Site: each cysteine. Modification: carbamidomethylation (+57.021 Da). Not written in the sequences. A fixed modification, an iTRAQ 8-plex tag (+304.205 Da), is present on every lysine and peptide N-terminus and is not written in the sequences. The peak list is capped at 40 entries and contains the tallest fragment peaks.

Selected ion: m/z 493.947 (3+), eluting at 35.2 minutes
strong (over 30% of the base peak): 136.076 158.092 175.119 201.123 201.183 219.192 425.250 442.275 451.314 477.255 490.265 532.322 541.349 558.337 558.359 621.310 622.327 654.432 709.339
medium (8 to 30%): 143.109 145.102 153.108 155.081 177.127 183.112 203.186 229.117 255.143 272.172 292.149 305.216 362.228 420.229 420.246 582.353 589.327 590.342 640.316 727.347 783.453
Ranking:
#1 GDYSVLVPGLR | high, 90%
Share of listed intensity explained: 42%
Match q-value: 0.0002
Precursor neutral mass: 1478.819 Da
Interpreted peaks:
mz,ion
175.12,y1
442.28,y4
541.35,y5
654.43,y6
362.23,b1
477.26,b2
640.32,b3
727.35,b4
158.09,y1-NH3
425.25,y4-NH3
709.34,b4-H2O
155.08,int. PG
136.08,imm Y

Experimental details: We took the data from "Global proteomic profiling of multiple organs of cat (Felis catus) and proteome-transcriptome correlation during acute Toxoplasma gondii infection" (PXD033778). Species of origin: Felis catus. Sample conditions: time: 7 days post-infection. Proteolysis was carried out with trypsin. Data acquired on TripleTOF 5600.